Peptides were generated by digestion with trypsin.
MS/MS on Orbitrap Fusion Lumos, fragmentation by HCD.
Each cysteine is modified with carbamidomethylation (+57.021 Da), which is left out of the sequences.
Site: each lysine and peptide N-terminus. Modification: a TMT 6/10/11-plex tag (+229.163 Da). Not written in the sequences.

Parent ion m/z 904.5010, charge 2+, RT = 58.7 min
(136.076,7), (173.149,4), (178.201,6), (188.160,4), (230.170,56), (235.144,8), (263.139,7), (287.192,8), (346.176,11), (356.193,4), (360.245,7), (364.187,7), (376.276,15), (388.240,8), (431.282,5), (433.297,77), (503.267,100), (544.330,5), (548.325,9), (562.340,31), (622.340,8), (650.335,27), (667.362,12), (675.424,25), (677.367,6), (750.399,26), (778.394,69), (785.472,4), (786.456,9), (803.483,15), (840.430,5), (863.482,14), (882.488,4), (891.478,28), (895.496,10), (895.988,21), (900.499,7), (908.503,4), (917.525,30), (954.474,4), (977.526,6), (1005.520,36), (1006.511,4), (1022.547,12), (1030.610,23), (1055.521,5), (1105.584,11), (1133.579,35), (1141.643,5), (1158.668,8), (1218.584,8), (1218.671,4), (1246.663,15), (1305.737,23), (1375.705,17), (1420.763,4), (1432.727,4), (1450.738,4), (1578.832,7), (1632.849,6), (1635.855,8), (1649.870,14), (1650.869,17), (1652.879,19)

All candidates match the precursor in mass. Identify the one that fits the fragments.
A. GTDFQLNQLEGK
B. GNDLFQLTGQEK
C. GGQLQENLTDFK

The peptide is GTDFQLNQLEGK (A). The matched b and y ions number 21 for A, 3 for B and 3 for C.

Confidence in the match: 99%
Marked peaks: 376.276 -> y1+; 433.297 -> y2+; 562.340 -> y3+; 675.424 -> y4+; 803.483 -> y5+; 917.525 -> y6+; 1030.610 -> y7+; 1158.668 -> y8+; 1305.737 -> y9+; 1420.763 -> y10+; 287.192 -> b1+; 388.240 -> b2+; 503.267 -> b3+; 650.335 -> b4+; 778.394 -> b5+; 891.478 -> b6+; 1005.520 -> b7+; 1133.579 -> b8+; 1246.663 -> b9+; 1375.705 -> b10+; 1432.727 -> b11+; 544.330 -> y3-H2O+; 785.472 -> y5-H2O+; 786.456 -> y5-NH3+; 900.499 -> y6-NH3+; 1141.643 -> y8-NH3+; 360.245 -> a2+; 622.340 -> a4+; 750.399 -> a5+; 863.482 -> a6+; 977.526 -> a7+; 1105.584 -> a8+; 1218.671 -> a9+; 895.496 -> precursor-H2O++; 895.988 -> precursor-NH3++; 356.193 -> internal QLN; 230.170 -> intact tag